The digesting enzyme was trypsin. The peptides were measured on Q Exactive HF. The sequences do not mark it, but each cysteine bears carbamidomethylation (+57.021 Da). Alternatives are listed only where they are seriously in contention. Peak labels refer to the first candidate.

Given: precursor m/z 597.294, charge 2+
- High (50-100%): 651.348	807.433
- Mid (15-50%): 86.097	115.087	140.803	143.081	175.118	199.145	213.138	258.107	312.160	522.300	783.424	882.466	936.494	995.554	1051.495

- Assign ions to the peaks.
  - a2+, 115.087
- b2+, 143.081
- y1+, 175.118
- b3+, 258.107
- y4+, 522.300
- y5+, 651.348
- y7+, 807.433
- y9+, 1051.495

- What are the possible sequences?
  AADEGVETVFR
Chance of being right: 0.99

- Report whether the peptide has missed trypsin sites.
  Missed sites: 0.

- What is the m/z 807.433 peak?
  m/z 807.433, ion y7+, the last 7 residues (GVETVFR), charge 1+.

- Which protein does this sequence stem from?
  Kojibiose phosphorylase (MLI01_04840, A0A4Y4B456, Microbacterium maritypicum), residues 299 to 309 (not unique: other genes encoding it, 3).